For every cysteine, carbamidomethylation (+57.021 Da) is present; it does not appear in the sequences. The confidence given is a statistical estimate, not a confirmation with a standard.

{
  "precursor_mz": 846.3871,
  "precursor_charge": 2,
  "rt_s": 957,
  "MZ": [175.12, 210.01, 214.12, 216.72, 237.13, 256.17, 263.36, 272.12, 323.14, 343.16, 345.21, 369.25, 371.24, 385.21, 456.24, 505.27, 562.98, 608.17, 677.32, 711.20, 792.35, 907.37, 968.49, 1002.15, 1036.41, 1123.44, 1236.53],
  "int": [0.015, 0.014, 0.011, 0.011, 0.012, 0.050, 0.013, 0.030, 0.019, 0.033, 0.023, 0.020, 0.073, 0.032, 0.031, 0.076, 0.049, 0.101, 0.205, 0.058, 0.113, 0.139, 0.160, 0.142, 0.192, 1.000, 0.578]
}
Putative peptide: LAAAELSEDDGDATGTR
Chance of being right: 0.99
Also possible: nothing close
Theoretical neutral mass: 1690.7646 Da
Matched intensity: 78%
Backbone bonds with an ion: 9 of 16
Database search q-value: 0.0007
From protein: Histone deacetylase interacting domain-containing protein (CHLRE_03g180800v5, A0A2K3DXQ9)
Location: 678-694
Species: Chlamydomonas reinhardtii
Fragment ions: {"y1": 175.12, "internal AAA": 214.12, "b3": 256.17, "internal AAE": 272.12, "internal AAAE": 343.16, "internal AAEL": 385.21, "b5": 456.24, "y5": 505.27, "y7": 677.32, "y8": 792.35, "y9": 907.37, "y10": 1036.41, "y11": 1123.44, "y12": 1236.53}

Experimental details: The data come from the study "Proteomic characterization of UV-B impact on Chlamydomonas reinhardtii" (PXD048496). Sample organism: Chlamydomonas reinhardtii. Sample details: material: cells, membrane-enriched pellet; treatment: control (UV-B blocked); time: 16 h; medium: High Salt Medium. Protein cleavage by trypsin. Recorded on Q Exactive HF.